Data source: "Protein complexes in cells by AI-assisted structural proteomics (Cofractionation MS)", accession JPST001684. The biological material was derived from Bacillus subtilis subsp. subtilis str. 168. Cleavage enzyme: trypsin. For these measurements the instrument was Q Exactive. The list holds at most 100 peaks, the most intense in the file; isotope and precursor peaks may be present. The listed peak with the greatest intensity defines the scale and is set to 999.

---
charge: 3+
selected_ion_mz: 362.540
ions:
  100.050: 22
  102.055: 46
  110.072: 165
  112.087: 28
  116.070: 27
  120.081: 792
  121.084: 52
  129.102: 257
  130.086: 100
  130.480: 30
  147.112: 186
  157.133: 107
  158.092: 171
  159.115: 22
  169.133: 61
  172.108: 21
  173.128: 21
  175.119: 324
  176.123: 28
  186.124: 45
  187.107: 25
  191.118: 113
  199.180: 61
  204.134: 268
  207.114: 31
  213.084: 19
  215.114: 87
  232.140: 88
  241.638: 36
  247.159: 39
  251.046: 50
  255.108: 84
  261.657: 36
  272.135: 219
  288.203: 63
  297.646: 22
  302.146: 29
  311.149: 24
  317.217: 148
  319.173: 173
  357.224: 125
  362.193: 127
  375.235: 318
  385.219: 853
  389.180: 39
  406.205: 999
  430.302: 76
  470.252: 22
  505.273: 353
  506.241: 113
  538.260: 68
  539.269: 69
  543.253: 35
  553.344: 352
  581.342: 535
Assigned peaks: Imm-R-NH3 = 112.087 | y1-NH3 = 158.092 | int(VS-CO) = 159.115 | y1 = 175.119 | y1 M+1 = 176.123 | int(VS) = 187.107 | y2-NH3 = 215.114 | y2 = 232.140 | b4^2+ = 241.638 | b2-NH3 = 255.108 | b2 = 272.135 | y3-NH3 = 302.146 | y3 = 319.173 | a3 = 357.224 | b3 = 385.219 | y4-NH3 = 389.180 | y4 = 406.205 | y5 = 505.273 | a5 = 553.344 | b5 = 581.342
Matches:
1) DRIPVVSSGR 99%
Monoisotopic mass: 1084.5989 Da
Share of listed intensity explained: 56%
Cleavages seen: 8 of 9
Species: Bacillus subtilis
Neutral mass: 1084.598 Da